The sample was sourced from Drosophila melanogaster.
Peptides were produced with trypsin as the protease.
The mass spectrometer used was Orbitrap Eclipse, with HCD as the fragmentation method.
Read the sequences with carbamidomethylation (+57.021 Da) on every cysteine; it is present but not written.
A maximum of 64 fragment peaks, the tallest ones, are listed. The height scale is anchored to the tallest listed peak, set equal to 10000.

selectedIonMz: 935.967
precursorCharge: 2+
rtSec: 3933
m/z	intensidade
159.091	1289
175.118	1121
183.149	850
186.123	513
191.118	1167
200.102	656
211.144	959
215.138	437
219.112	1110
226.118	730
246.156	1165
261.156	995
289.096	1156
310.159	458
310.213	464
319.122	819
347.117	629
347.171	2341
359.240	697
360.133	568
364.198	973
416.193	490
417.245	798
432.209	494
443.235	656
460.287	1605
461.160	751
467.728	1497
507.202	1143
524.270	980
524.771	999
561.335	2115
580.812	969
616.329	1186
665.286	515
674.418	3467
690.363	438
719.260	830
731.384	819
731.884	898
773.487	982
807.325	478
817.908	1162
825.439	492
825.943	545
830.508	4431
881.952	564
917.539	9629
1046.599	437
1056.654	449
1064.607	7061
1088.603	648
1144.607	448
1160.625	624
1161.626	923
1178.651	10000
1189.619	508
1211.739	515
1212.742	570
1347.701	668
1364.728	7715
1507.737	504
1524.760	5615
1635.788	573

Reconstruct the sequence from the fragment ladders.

A precursor at m/z 935.967 with charge 2+ means a neutral mass of 1869.919 Da.

Stepping through the y ions from the C-terminus, beginning from water plus a proton (19.018):
y1 175.118: +156.100 = R
y2 246.156: +71.038 = A
y3 359.240: +113.084 = L/I
y4 460.287: +101.047 = T
y5 561.335: +101.048 = T
y6 674.418: +113.083 = L/I
y7 773.487: +99.069 = V
y8 830.508: +57.021 = G
y9 917.539: +87.031 = S
y10 1064.607: +147.068 = F
y11 1178.651: +114.044 = N
y12 1364.728: +186.077 = W
y13 1524.760: +160.032 = C(+57.02)
What remains between the final y ion and the whole peptide (MH+)? 346.17 = a gap (residues unknown)

Start at 1.007 (a proton) and follow the b series from the N-terminus:
b2 219.112: +218.105 = a gap that fits A + F (order open)
b3 347.171: +128.059 = Q
b4 507.202: +160.031 = C(+57.02)
b6 807.325: +300.123 = a gap that fits H + Y, or N + W (order open)

That gives (218.105 Da)QCWNFSGVLTTLAR; these steps do not settle the rest. Leu and Ile weigh the same, so both are written L.

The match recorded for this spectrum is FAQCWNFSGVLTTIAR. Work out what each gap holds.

FA weighs 218.106, for the gap of 218.105.
Whole peptide: calculated 1869.920 Da, measured 1869.919.

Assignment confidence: 0.99
Peak assignments: 159.091 W immonium; 175.118 y1; 191.118 a2; 200.102 AQ internal; 215.138 LT internal; 219.112 b2; 246.156 y2; 289.096 QC internal; 319.122 CW-28 internal; 347.117 CW internal; 347.171 b3; 359.240 y3; 360.133 AQC internal; 460.287 y4; 461.160 CWN internal; 507.202 b4; 561.335 y5; 674.418 y6; 773.487 y7; 807.325 b6; 817.908 y14-18^2+; 830.508 y8; 917.539 y9; 1046.599 y10-18; 1064.607 y10; 1161.626 y11-17; 1178.651 y11; 1347.701 y12-17; 1364.728 y12; 1507.737 y13-17; 1524.760 y13; 1635.788 y14-17